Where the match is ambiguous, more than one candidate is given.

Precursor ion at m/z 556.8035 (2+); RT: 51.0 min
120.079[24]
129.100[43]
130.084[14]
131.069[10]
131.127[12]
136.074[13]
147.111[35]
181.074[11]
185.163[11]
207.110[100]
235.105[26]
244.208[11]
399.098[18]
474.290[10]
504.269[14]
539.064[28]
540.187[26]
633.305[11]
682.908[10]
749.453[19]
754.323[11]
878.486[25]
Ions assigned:
120.08	Imm-F
129.10	y1-H2O
130.08	y1-NH3
147.11	y1
207.11	a2
235.11	b2
474.29	y4
504.27	y8-H2O 2+
749.45	y6
754.32	b6
878.49	y7
First choice: SFEFKDIVK
How sure: 99%
PTMs: none
Theoretical neutral mass: 1111.5914 Da
Intensity explained: 67%
Cleavages seen: 5 of 8

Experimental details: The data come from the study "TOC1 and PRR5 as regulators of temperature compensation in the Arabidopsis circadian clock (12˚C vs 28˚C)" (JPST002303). Species: Arabidopsis thaliana. Protein cleavage by trypsin. Instrument and fragmentation method: Orbitrap Exploris 480, HCD.